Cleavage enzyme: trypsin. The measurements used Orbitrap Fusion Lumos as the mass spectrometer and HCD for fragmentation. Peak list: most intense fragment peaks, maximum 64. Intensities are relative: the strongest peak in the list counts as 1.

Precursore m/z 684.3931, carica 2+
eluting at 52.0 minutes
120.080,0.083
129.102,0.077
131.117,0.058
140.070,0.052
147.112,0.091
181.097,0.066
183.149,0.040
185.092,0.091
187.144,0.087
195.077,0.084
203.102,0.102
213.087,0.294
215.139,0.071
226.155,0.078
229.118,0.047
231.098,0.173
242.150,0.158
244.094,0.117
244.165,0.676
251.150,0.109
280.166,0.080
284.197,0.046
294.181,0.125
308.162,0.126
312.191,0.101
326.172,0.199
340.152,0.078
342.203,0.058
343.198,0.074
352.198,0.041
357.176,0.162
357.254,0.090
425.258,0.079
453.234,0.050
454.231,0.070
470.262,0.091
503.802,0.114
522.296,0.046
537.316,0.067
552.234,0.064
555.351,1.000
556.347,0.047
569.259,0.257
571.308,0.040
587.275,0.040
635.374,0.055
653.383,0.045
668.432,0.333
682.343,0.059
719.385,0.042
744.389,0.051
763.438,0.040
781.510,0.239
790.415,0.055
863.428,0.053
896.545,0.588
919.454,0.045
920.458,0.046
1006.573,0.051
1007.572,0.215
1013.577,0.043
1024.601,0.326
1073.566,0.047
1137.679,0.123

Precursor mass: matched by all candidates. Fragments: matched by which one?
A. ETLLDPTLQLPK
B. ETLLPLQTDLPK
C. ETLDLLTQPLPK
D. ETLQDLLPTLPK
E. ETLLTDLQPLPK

ETLQDLLPTLPK, listed as D. Matched b and y ion counts: 6 for A, 6 for B, 7 for C, 11 for D and 6 for E.

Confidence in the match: 0.99
Ions assigned:
- y1-H2O, 129.102
- y1, 147.112
- int. TL-CO, 187.144
- a2, 203.102
- b2-H2O, 213.087
- int. TL, 215.139
- y2-H2O, 226.155
- int. DL, 229.118
- b2, 231.098
- int. LQ, 242.150
- int. QD, 244.094
- y2, 244.165
- int. LPT-H2O, 294.181
- int. LPT, 312.191
- b3-H2O, 326.172
- int. DLL, 342.203
- int. TLQ, 343.198
- int. LQD, 357.176
- y3, 357.254
- b4-H2O, 454.231
- int. LQDL, 470.262
- y9-H2O²⁺, 503.802
- y5, 555.351
- b5-H2O, 569.259
- b5, 587.275
- y6, 668.432
- b6-H2O, 682.343
- y7, 781.510
- y8, 896.545
- y9-NH3, 1007.572
- y9, 1024.601
- y10, 1137.679